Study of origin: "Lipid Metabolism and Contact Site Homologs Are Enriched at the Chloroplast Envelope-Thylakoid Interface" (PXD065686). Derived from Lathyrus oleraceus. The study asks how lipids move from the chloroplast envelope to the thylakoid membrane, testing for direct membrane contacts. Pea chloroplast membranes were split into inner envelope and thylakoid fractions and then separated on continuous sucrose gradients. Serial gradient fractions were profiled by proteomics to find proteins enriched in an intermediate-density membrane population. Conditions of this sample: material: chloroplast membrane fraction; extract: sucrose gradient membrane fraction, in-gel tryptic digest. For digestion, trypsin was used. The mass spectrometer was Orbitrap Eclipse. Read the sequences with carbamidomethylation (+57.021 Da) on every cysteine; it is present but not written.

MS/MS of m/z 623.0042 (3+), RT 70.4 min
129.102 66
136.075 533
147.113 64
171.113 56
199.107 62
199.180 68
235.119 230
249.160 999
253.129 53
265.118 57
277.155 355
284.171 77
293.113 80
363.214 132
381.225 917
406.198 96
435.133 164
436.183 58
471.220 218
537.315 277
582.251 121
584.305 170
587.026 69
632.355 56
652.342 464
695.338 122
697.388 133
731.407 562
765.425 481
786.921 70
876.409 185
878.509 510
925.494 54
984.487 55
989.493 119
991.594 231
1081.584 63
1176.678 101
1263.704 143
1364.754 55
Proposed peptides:
* LYEPTSGQILIDGVPHK	99%
Elemental formula: C85H135N21O26
Calculated monoisotopic mass: 1865.9887 Da
Explained intensity: 88%
Protein: ABC transporter B member 26 (KIW84_023056, A0A9D4YHW5)
Protein positions: 551-567
Measured neutral mass: 1865.991 Da
Residues whose order the peaks leave open: L1-Y2, G7-Q8, G13-V14
What each peak is: 129.102 (y1-H2O) | 136.075 (immonium Y) | 147.113 (y1) | 171.113 (int. PT-CO) | 199.107 (int. PT) | 235.119 (int. PH) | 249.160 (a2) | 265.118 (int. YE-CO) | 277.155 (b2) | 284.171 (y2) | 293.113 (int. YE) | 363.214 (y3-H2O) | 381.225 (y3) | 406.198 (b3) | 471.220 (int. PTSGQ) | 537.315 (y5) | 584.305 (int. PTSGQI) | 632.355 (y12++) | 652.342 (y6) | 731.407 (y14++) | 765.425 (y7) | 786.921 (y15-H2O++) | 876.409 (b8) | 878.509 (y8) | 989.493 (b9) | 991.594 (y9) | 1176.678 (y11) | 1263.704 (y12) | 1364.754 (y13)